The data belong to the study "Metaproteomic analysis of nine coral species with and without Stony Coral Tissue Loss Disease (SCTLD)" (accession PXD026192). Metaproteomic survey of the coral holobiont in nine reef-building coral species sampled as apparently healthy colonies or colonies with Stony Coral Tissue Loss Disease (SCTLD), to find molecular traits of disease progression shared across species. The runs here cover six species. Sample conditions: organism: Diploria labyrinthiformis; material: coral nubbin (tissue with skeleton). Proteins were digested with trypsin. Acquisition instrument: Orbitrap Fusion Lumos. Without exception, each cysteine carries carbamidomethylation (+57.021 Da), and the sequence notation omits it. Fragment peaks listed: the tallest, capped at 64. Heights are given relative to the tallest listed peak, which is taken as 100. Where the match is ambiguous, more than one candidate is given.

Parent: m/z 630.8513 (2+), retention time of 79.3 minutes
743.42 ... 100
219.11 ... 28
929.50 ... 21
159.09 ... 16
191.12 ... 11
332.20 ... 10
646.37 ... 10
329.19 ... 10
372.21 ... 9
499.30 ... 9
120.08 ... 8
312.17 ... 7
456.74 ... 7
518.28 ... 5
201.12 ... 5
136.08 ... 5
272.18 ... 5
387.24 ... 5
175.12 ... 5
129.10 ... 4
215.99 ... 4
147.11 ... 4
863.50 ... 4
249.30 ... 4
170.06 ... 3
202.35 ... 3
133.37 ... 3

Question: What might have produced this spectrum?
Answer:
1. AFIWPFGLPGR (prob. 99%)

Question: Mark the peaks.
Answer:
- F immonium, 120.08
- W immonium, 159.09
- y1, 175.12
- a2, 191.12
- b2, 219.11
- y3-NH3, 312.17
- y3, 329.19
- b3, 332.20
- y7 2+, 372.21
- y8-NH3 2+, 456.74
- y5, 499.30
- b4, 518.28
- y6, 646.37
- y7, 743.42
- y8, 929.50

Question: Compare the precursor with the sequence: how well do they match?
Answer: m/z (calc) = 630.8480; error = +5.2 ppm.

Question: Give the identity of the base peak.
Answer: At m/z 743.42 the ion is y7, which denotes the last 7 residues (PFGLPGR), charge 1+.

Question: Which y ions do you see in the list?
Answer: y1, y3, y5, y6, y7 and y8.

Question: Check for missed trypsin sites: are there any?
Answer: None.